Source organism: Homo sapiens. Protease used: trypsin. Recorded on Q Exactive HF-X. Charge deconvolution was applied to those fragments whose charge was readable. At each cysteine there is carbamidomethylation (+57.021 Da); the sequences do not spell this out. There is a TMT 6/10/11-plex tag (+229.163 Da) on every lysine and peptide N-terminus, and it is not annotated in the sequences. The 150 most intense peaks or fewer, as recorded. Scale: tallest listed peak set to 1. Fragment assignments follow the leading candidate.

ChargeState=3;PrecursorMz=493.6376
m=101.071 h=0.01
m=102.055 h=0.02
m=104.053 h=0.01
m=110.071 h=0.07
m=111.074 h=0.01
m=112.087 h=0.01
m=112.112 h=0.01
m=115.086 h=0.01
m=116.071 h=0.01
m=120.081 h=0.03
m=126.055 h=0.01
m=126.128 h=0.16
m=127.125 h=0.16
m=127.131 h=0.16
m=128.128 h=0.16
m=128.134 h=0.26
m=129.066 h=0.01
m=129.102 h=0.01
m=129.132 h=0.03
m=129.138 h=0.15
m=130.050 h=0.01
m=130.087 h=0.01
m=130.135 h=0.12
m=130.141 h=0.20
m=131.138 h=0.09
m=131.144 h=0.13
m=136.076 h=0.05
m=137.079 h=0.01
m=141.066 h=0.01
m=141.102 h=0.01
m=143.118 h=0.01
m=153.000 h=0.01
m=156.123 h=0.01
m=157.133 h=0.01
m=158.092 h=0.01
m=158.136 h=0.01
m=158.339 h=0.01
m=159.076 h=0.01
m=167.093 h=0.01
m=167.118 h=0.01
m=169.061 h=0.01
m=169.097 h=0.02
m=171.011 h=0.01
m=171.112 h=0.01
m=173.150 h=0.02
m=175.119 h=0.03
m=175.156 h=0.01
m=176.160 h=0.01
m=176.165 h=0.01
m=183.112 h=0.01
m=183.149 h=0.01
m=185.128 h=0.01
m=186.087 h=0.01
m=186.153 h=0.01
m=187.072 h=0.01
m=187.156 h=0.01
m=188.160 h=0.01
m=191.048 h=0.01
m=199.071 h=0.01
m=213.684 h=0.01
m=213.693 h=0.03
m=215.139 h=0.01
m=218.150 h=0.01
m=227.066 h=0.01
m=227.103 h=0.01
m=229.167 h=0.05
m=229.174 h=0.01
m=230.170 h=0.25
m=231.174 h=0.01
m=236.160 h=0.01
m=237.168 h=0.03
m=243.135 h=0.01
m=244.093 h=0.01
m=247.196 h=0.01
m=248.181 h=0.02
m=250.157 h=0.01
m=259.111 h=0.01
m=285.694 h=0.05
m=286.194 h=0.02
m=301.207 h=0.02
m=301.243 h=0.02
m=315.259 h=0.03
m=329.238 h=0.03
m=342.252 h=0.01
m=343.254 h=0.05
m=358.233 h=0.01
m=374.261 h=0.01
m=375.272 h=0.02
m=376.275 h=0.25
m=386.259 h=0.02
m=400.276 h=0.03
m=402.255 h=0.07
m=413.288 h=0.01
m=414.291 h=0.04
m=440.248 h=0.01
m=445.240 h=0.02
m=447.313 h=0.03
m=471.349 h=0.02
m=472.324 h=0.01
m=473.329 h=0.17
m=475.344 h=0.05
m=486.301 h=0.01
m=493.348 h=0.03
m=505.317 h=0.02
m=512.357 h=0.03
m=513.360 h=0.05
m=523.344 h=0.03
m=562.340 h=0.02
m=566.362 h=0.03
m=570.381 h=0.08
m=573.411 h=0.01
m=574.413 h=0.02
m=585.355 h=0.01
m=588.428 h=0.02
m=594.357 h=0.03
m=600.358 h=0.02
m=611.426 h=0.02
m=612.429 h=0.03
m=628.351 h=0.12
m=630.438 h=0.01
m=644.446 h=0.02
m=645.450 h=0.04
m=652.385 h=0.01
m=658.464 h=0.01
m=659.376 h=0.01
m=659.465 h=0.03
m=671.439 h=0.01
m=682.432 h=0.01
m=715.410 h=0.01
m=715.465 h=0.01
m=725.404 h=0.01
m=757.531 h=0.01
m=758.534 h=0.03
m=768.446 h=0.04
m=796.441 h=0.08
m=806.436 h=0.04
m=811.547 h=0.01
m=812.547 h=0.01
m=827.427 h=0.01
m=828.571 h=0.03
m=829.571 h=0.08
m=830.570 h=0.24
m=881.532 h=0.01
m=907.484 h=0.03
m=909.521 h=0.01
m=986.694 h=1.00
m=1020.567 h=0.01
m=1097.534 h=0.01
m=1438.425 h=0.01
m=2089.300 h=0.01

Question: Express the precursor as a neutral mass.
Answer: Applying (m/z − 1.00728) × 3 yields 1477.891 Da.

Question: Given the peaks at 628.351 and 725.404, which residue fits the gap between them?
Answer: For a gap of 97.053, the match is proline (P), with residue mass 97.053.

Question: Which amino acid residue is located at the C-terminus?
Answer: That is lysine (K).

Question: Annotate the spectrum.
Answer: 376.275 (y1 +K); 473.329 (y2 +P); 237.168 (y2^2+); 570.381 (y3 +P); 285.694 (y3^2+); 301.207 (b1 +A); 402.255 (b2 +T); 628.351 (b4 +PE); 725.404 (b5 +P); 796.441 (b6 +A); 909.521 (b7 +I); 374.261 (a2); 600.358 (a4); 768.446 (a6); 881.532 (a7); 102.055 (imm(E)); 230.170 (tag ion); 126.128 (reporter); 127.125 (reporter); 127.131 (reporter); 128.128 (reporter); 128.134 (reporter); 129.132 (reporter); 129.138 (reporter); 130.135 (reporter); 130.141 (reporter); 131.138 (reporter); 131.144 (reporter); 231.174 (tag ion M+1); 286.194 (y3^2+ M+1)

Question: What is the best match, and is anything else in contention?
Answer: ATPEPAIPPK
How sure: firm
Other possibilities: -

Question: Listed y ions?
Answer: y1, y2 and y3.